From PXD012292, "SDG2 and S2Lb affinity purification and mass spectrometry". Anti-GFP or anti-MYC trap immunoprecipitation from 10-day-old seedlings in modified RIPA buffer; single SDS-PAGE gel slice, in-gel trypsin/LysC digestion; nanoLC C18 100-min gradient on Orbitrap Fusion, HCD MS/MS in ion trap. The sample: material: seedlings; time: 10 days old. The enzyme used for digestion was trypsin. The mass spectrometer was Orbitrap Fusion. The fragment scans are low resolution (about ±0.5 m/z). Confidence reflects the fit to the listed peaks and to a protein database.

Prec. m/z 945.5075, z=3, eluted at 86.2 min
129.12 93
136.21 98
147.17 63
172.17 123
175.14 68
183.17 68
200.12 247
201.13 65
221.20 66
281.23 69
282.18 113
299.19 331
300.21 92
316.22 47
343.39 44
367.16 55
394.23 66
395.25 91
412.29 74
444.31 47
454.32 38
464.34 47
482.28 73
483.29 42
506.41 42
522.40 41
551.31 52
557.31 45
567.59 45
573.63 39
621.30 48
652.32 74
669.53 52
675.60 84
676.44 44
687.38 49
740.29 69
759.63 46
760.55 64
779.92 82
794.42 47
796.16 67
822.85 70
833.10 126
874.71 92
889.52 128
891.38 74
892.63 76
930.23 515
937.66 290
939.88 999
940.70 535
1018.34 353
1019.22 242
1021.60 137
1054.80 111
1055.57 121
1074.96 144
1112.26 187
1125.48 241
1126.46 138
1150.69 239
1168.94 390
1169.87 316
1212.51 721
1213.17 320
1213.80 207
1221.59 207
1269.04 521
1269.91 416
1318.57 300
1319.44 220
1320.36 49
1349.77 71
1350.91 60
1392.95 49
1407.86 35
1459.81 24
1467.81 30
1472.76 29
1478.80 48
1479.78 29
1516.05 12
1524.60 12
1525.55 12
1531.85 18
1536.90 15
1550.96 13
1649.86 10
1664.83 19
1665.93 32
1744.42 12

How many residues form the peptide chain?
It contains 26 residues.

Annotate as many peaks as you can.
129.12,y1-18
147.17,y1
172.17,a2
183.17,b2-17
200.12,b2
281.23,b3-18
282.18,b3-17
299.19,b3
394.23,b4-18
395.25,b4-17
412.29,b4
482.28,b5-17
675.60,y12^2
687.38,b7
833.10,y14^2
889.52,y15^2
939.88,p-18^3
1018.34,y18^2
1074.96,y19^2
1125.48,y20^2
1168.94,y21^2
1212.51,y22^2
1221.59,y11
1269.04,y23^2
1318.57,y24^2
1349.77,y12
1350.91,y12 13C
1467.81,b14-18
1478.80,y13
1479.78,y13 13C
1664.83,y14

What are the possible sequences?
QAVLSSTLGSLIWEKPTSTDFNQLAK - 0.99